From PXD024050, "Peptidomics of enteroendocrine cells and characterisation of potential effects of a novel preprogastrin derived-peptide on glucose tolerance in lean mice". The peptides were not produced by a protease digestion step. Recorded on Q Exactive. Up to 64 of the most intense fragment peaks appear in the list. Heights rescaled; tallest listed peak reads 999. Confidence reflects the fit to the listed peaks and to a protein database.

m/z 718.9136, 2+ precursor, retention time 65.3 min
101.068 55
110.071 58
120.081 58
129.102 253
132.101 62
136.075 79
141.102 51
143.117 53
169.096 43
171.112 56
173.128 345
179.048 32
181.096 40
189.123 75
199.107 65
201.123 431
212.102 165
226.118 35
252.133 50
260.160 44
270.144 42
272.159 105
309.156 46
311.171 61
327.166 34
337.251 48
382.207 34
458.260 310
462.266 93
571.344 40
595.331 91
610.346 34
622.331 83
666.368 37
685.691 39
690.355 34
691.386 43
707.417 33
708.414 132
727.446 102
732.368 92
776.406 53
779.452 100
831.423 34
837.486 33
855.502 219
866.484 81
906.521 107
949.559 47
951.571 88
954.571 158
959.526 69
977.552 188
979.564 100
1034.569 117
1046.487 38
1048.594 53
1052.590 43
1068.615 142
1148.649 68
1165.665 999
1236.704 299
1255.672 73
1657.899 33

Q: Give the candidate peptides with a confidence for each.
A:
1. TVAPNVQRIPTAGI 99%

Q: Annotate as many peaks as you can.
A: y1 at 132.10 | internal AP-CO at 141.10 | internal AP at 169.10 | y2-H2O at 171.11 | a2 at 173.13 | internal PT-H2O at 181.10 | y2 at 189.12 | internal PT at 199.11 | b2 at 201.12 | internal PN at 212.10 | internal PTA-H2O at 252.13 | y3 at 260.16 | internal PTA at 270.14 | b3 at 272.16 | internal PNV at 311.17 | internal PTAG at 327.17 | internal VAPN at 382.21 | y5 at 458.26 | y6 at 571.34 | internal PNVQR at 595.33 | y12-NH3^2 at 610.35 | internal PNVQRI at 708.41 | y7 at 727.45 | y8-H2O at 837.49 | y8 at 855.50 | b8 at 866.48 | a9 at 951.57 | y9 at 954.57 | b9 at 979.56 | y10 at 1068.62 | y11-NH3 at 1148.65 | y11 at 1165.67 | y12 at 1236.70

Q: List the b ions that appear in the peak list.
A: b2, b3, b8 and b9.

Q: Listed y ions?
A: y1, y2, y3, y5, y6, y7, y8, y9, y10, y11 and y12.

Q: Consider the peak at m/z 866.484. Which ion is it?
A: Assignment for m/z 866.484: b8, i.e. the first 8 residues (TVAPNVQR), charge 1+.

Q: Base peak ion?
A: m/z 1165.665 represents y11, namely the last 11 residues (PNVQRIPTAGI), charge 1+.